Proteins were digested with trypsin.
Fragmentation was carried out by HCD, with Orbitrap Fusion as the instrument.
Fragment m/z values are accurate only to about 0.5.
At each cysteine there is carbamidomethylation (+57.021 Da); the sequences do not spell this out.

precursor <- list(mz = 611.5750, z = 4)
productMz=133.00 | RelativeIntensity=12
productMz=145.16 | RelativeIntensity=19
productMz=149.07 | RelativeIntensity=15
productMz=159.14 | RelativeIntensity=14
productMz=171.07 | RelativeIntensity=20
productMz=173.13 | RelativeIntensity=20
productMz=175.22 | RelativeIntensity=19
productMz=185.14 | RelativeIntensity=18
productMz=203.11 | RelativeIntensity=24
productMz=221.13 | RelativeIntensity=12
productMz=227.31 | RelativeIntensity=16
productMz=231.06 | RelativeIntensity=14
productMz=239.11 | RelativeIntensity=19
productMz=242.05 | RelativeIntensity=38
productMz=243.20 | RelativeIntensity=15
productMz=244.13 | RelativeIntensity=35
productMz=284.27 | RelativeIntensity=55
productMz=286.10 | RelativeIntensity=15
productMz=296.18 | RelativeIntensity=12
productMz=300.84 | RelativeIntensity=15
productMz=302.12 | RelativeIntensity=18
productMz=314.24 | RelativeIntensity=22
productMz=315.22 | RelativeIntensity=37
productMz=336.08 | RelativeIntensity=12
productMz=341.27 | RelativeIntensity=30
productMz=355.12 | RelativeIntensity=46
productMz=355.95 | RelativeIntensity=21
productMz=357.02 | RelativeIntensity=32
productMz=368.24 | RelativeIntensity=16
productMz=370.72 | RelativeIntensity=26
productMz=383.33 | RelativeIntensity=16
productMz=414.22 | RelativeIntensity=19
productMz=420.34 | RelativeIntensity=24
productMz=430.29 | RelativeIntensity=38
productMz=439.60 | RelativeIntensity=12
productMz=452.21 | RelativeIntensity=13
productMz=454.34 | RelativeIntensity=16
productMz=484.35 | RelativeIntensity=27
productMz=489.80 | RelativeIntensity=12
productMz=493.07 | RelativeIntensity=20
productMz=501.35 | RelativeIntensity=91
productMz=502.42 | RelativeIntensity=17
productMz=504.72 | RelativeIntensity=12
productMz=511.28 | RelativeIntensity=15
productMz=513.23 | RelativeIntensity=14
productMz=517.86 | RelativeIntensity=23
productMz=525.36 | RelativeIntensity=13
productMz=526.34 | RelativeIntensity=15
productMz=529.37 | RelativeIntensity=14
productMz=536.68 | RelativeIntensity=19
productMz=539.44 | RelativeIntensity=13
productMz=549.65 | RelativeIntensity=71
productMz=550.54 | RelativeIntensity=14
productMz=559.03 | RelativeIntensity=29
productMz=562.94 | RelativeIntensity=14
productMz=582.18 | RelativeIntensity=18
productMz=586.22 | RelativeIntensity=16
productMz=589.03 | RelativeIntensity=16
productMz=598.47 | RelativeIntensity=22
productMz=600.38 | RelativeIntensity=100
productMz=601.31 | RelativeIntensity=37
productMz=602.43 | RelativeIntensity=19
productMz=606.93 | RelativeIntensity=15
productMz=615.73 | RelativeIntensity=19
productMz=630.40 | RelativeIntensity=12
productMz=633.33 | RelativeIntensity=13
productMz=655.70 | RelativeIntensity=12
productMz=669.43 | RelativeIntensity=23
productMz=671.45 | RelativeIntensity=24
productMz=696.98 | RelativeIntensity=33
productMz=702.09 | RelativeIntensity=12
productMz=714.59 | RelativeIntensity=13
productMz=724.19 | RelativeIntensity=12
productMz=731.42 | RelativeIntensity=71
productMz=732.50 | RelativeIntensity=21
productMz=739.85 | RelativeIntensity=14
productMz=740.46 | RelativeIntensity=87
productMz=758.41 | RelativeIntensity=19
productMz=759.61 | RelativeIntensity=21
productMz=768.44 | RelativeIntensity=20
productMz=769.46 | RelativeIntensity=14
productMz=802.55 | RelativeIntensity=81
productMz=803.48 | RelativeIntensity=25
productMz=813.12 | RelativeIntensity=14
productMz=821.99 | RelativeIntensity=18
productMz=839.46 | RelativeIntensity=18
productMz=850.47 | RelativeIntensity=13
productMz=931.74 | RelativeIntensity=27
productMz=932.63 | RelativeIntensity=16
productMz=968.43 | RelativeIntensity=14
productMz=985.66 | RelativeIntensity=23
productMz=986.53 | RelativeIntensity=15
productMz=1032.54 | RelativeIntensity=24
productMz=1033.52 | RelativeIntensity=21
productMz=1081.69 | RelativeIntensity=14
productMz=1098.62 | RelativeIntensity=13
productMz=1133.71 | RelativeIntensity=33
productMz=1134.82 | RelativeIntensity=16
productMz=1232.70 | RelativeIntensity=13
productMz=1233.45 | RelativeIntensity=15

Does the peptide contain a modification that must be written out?
Nope.

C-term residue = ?
Lysine, written K.

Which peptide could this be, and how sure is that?
1. TALQDAASVAGLLVTTEAMVADAPK (0.99)

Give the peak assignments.
244.13: y2
315.22: y3
430.29: y4
501.35: y5
731.42: y7
802.55: y8
1032.54: y10
1133.71: y11
1232.70: y12
173.13: b2
414.22: b4
529.37: b5
671.45: b7
758.41: b8
1098.62: b12
549.65: b12^2
484.35: y5-NH3
511.28: b5-H2O
740.46: b8-H2O
839.46: b9-H2O
145.16: a2
300.84: y6^2 or b6^2
600.38: y6 or b6
502.42: y5 isotope
732.50: y7 isotope
803.48: y8 isotope
1134.82: y11 isotope

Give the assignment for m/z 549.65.
The signal at m/z 549.65 is annotated b12^2: the first 12 residues (TALQDAASVAGL), charge 2+.

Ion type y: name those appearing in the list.
y2, y3, y4, y5, y7, y8, y10, y11 and y12.

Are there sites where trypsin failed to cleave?
No.